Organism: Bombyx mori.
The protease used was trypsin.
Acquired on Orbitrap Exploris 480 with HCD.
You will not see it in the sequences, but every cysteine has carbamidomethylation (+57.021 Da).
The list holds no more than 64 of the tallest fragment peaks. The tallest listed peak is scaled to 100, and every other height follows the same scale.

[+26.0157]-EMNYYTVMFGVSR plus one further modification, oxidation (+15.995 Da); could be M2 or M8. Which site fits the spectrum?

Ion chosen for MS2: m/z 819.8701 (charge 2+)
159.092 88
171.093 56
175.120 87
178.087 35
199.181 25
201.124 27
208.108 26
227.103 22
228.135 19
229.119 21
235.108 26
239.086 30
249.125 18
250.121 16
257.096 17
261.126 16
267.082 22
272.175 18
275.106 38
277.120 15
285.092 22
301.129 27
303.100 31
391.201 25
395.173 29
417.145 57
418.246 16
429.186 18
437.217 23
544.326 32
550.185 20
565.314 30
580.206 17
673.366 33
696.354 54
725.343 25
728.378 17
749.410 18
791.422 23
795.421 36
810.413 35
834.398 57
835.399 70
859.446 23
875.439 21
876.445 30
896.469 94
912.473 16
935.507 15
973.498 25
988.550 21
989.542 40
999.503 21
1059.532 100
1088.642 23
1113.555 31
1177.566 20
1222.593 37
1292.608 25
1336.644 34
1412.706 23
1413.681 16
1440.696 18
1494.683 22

It sits on M2: [+26.0157]-EM[+15.9949]NYYTVMFGVSR. The assignment to M2 agrees with b3 at 417.145, y8 at 896.469 and y9 at 1059.532, while the assignment to M8 does not.

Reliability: highly likely, 90%
Fragment annotation:
y1	175.120
a2	275.106
b2-H2O	285.092
b2	303.100
internal FGVS	391.201
b3	417.145
y4	418.246
y5	565.314
b4	580.206
y6	696.354
y7	795.421
y8	896.469
y9	1059.532
y10	1222.593
y11	1336.644